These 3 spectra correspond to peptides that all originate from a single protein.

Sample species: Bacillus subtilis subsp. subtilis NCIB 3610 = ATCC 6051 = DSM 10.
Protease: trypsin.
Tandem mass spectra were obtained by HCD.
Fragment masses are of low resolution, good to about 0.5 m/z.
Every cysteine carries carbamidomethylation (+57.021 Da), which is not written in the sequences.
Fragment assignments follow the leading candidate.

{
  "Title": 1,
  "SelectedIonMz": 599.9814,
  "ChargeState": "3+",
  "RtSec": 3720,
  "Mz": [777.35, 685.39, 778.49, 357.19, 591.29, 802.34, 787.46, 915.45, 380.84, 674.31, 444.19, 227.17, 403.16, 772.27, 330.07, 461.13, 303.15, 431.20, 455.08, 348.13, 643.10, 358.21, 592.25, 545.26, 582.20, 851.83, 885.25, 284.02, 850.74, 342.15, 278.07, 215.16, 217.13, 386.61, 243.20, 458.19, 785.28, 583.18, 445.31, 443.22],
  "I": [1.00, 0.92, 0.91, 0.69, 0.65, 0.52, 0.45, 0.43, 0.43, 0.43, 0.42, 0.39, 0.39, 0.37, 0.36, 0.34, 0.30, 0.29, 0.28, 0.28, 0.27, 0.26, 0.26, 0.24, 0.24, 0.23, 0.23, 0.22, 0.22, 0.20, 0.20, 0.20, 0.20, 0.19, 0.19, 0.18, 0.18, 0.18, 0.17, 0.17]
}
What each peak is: y6 (777.35), y3 (357.19), y5 (591.29), y4 (444.19), b3-H2O (330.07), b4 (461.13), b8++ (455.08), b3 (348.13), y5 isotope (592.25), y2-NH3 (243.20), y4 isotope (445.31), b4-H2O (443.22)
Assignment: MSEIIYNGLWFSPLK (near certain)

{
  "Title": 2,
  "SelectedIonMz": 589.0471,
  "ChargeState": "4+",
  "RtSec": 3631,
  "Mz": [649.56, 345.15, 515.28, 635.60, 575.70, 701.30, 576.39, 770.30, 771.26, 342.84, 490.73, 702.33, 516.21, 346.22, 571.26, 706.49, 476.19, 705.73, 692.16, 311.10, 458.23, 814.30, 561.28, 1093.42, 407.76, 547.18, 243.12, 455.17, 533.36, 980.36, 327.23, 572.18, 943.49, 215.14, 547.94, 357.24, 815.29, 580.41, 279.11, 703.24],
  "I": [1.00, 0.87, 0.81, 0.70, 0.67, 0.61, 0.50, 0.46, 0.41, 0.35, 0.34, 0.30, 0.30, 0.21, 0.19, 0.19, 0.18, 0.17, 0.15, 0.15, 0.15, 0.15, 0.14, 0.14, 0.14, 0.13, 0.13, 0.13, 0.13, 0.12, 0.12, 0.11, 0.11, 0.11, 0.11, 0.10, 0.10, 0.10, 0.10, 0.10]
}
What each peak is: b12++ (649.56), y3 (345.15), y5 (515.28), y17+++ (635.60), b11++ (575.70), y6 (701.30), b14++ (770.30), b9++ (490.73), y6 isotope (702.33), y5 isotope (516.21), b13++ (705.73), y4 (458.23), y7 (814.30), b10 (1093.42), y7++ (407.76), b10++ (547.18), b8++ (455.17), b9 (980.36), y3-H2O (327.23), y8 (943.49), y7 isotope (815.29)
Assignment: DDAFDHHAAIGFIELWGLPTK (near certain)

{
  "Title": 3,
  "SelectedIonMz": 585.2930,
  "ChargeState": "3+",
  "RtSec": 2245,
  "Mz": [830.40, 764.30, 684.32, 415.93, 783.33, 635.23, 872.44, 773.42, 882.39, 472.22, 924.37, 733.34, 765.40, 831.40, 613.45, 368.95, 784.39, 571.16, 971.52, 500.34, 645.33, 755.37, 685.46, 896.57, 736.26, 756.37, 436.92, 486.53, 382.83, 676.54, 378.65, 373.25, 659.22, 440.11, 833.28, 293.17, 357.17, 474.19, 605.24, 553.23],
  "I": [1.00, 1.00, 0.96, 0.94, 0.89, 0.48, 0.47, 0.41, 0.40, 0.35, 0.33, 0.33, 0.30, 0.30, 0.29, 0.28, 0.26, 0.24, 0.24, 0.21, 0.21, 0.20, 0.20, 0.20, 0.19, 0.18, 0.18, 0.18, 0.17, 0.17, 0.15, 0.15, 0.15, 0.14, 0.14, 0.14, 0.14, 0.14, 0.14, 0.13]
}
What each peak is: y8 (830.40), b6 (764.30), y8++ (415.93), b5 (635.23), b4 (472.22), b7 (924.37), y7 (733.34), b6 isotope (765.40), y8 isotope (831.40), a6 (736.26), b6++ (382.83), y3 (373.25), y4 (474.19), y5 (605.24)
Assignment: SREVYECPGAMTLIK (near certain)

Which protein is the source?
Argininosuccinate synthase (argG, O34347).

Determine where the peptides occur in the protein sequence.
SREVYECPGAMTLIK (268-282), MSEIIYNGLWFSPLK (307-321), DDAFDHHAAIGFIELWGLPTK (370-390).

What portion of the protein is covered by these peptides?
13% of the protein: 51 of 403 residues.